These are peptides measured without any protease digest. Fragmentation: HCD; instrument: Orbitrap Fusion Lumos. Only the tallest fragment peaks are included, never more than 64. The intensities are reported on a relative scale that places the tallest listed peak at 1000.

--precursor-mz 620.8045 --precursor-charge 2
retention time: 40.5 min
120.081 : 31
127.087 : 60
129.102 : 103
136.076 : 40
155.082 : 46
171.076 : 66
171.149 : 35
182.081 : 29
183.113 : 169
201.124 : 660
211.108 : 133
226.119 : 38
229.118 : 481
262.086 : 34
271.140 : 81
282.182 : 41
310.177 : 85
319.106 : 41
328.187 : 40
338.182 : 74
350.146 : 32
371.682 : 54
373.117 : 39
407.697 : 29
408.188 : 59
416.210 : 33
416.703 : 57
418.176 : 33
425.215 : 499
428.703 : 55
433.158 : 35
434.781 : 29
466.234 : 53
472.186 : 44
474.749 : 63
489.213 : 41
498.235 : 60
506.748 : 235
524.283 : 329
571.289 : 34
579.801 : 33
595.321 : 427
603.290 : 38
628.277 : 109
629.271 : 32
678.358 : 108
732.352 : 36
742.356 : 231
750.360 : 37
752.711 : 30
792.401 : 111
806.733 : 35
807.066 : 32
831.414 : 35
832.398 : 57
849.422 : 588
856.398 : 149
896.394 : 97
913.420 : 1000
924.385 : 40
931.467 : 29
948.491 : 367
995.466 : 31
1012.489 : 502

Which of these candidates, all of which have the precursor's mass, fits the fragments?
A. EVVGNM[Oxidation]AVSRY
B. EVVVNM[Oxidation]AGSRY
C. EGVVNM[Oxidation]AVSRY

Selected: A, EVVGNM[Oxidation]AVSRY. Ion matches (b and y): 14 for A, 8 for B and 9 for C.

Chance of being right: 0.99
Peak identities: Imm-Y (136.076), y1 (182.081), a2 (201.124), b2-H2O (211.108), b2 (229.118), int. NM[Oxidation] (262.086), int. VGN (271.140), b3-H2O (310.177), int. GNM[Oxidation] (319.106), b3 (328.187), y2 (338.182), y6²⁺ (371.682), y3-NH3 (408.188), int. VGNM[Oxidation] (418.176), y3 (425.215), y7²⁺ (428.703), y9-CH4SO²⁺ (474.749), y9-NH3²⁺ (498.235), y9²⁺ (506.748), y4 (524.283), y5 (595.321), b6-H2O (628.277), y6-CH4SO (678.358), y6 (742.356), y7-CH4SO (792.401), y8-CH4SO (849.422), y7 (856.398), y8-NH3 (896.394), y8 (913.420), y9-CH4SO (948.491), y9-NH3 (995.466), y9 (1012.489)